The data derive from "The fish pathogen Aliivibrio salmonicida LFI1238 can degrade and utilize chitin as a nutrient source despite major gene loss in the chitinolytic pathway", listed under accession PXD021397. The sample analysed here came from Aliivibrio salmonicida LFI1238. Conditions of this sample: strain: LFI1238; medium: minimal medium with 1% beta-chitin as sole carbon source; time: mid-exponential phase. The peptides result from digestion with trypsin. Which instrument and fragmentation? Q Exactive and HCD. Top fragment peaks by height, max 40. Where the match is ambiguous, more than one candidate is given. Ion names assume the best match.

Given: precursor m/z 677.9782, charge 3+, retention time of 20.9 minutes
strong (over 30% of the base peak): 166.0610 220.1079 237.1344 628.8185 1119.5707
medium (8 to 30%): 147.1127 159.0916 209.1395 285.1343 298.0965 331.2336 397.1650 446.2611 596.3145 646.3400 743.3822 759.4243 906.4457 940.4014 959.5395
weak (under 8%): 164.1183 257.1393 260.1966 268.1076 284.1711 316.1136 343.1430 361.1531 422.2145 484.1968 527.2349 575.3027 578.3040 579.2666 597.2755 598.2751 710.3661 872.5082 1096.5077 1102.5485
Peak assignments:
| m/z | ion |
|---|---|
| 147.1127 | y1 |
| 284.1711 | y2 |
| 596.3145 | y5 |
| 743.3822 | y6 |
| 906.4457 | y7 |
| 285.1343 | b2 |
| 527.2349 | b5 |
| 598.2751 | b6 |
| 940.4014 | b9 |
| 578.3040 | y5-H2O |
| 257.1393 | a2 |
| 159.0916 | Imm-W |
Best hit: FHGNAANNNWYFPTNHK (firm, 99%)
Monoisotopic mass: 2030.9136 Da | Backbone bonds with an ion: 9 of 16 | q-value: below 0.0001 | Protein: Exported protein, putative phage protein (VSAL_I1922, B6EGM7) | Species: Aliivibrio salmonicida | Stretches of unproven order: F1-H2, G3-A5, P13-N15